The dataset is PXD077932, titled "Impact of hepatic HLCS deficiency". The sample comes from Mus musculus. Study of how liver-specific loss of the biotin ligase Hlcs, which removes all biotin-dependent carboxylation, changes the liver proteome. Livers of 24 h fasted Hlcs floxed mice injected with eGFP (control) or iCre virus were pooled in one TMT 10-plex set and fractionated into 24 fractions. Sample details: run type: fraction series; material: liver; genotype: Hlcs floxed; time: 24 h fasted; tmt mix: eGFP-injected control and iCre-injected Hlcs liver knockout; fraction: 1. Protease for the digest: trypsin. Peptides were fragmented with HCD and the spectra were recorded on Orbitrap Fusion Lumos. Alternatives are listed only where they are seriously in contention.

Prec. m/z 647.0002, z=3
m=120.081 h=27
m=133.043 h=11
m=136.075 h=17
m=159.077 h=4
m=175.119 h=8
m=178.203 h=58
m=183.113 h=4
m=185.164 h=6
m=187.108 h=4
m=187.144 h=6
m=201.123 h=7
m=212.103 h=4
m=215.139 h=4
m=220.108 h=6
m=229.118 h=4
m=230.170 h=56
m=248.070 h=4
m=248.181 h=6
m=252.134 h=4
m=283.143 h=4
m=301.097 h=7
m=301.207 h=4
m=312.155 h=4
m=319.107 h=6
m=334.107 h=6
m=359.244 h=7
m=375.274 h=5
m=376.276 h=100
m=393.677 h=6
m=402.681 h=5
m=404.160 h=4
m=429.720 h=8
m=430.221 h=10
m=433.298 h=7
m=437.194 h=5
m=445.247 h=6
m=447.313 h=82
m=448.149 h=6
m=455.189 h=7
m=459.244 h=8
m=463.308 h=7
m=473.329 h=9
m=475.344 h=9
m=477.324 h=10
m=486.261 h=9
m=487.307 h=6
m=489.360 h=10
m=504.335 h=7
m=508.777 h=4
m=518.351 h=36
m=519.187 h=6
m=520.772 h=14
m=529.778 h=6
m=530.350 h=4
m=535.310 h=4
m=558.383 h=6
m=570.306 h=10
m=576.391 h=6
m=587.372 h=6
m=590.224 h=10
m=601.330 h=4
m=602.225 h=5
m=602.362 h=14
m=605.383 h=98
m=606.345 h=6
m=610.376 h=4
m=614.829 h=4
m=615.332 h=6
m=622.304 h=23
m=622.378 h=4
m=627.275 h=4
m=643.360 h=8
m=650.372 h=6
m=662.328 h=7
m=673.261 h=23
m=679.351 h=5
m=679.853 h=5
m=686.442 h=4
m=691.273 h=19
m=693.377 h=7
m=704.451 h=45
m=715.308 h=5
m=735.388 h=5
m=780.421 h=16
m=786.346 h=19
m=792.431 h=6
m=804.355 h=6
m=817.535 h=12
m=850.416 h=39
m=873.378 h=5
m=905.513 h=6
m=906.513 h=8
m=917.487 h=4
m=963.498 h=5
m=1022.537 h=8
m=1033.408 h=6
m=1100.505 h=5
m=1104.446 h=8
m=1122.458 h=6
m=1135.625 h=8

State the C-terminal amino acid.
Residue: lysine (K).

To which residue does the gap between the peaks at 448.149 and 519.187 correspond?
Observed difference: 71.038. Matching residue: alanine (A). Residue mass: 71.037.

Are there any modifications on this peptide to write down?
Yes - oxidation on M3, carbamidomethylation on C10 and a TMT 6/10/11-plex tag on K18.

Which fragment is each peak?
ion	m/z
y_1 +K(tmt)	376.28
y_2 +A	447.31
y_3 +A	518.35
y_4 +S	605.38
y_5 +V	704.45
y_6 +I	817.54
y_9 +C(cam)SA	1135.63
b_3 +ADM(ox)	334.11
b_5 +GG	448.15
b_6 +A	519.19
b_7 +A	590.22
b_8 +T	691.27
b_9 +I	804.36
b_12 +C(cam)SA	1122.46
y_4-H2O	587.37
y_5-H2O	686.44
b_6-CH4SO	455.19
b_8-CH4SO	627.28
b_8-H2O	673.26
b_9-H2O	786.35
b_11-H2O	1033.41
b_12-H2O	1104.45
a_2	159.08
int. VS	187.11
int. TI-CO	187.14
int. TI	215.14
int. C(cam)S	248.07
int. C(cam)SA-H2O	301.10
int. C(cam)SA	319.11
immonium C(cam)	133.04
whole tag	230.17

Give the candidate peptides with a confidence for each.
ADM(ox)GGAATIC(cam)SAIVSAAK(tmt) (confidence 0.99)